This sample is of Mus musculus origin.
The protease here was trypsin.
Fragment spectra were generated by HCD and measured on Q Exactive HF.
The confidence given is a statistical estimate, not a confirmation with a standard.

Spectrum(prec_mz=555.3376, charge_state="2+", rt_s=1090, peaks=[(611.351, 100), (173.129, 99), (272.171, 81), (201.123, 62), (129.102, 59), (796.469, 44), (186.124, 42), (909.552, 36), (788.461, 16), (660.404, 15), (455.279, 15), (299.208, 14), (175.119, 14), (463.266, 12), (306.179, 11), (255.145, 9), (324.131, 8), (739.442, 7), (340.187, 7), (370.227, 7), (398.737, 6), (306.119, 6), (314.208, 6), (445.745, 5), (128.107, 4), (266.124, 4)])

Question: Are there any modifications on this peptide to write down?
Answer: No, there is none to report.

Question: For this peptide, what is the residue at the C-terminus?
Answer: R, arginine.

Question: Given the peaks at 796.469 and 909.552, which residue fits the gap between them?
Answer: The step is 113.083; leucine or isoleucine (L/I) has residue mass 113.084 and matches it.

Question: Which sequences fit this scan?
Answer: TVIGKPIEPR, probability 99%

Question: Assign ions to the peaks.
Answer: 175.119: y1 | 272.171: y2 | 611.351: y5 | 306.179: y5(2+) | 739.442: y6 | 370.227: y6(2+) | 796.469: y7 | 398.737: y7(2+) | 909.552: y8 | 455.279: y8(2+) | 201.123: b2 | 314.208: b3 | 255.145: y2-NH3 | 173.129: a2 | 186.124: internal GK | 299.208: internal IGK | 340.187: internal PIE

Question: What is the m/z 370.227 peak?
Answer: At m/z 370.227 the ion is y6(2+), which denotes the last 6 residues (KPIEPR), charge 2+.

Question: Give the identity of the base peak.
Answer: The peak at m/z 611.351 belongs to y5, i.e. the last 5 residues (PIEPR), charge 1+.

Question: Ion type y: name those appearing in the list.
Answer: y1, y2, y5, y6, y7 and y8.

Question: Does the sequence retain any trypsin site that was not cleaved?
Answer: None were missed.